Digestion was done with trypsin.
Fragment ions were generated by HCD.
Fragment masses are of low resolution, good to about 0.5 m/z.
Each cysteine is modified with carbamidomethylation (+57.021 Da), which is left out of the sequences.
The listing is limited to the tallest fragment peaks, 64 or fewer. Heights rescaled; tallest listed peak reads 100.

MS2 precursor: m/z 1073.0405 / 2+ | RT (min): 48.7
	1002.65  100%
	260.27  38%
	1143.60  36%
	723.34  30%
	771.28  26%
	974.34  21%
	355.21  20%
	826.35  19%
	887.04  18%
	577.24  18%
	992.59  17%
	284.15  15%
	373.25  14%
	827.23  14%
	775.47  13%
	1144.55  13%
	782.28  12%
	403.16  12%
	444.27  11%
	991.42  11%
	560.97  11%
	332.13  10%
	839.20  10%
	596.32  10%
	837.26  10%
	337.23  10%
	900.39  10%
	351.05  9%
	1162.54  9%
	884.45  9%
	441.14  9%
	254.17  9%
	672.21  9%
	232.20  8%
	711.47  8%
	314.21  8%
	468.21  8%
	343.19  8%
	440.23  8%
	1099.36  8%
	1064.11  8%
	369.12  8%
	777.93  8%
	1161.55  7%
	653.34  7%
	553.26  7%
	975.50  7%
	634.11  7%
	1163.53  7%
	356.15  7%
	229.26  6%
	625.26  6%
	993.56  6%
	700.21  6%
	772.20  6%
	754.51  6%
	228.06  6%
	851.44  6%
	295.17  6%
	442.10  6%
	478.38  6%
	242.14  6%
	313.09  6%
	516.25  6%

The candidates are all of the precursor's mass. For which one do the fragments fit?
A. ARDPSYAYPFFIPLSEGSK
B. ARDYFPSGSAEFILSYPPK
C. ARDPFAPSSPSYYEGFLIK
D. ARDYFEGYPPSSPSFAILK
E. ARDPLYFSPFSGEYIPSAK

D, ARDYFEGYPPSSPSFAILK. Matching b and y ions: 3 for A, 5 for B, 7 for C, 15 for D and 4 for E.

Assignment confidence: 0.99
Ion assignments:
260.27	y2
373.25	y3
444.27	y4
775.47	y7
1143.60	y11
228.06	b2
343.19	b3
653.34	b5
782.28	b6
839.20	b7
1002.65	b8
1099.36	b9
887.04	b16 2+
242.14	y2-H2O
355.21	y3-H2O
625.26	a5
974.34	a8
1064.11	precursor-H2O 2+
1144.55	y11 isotope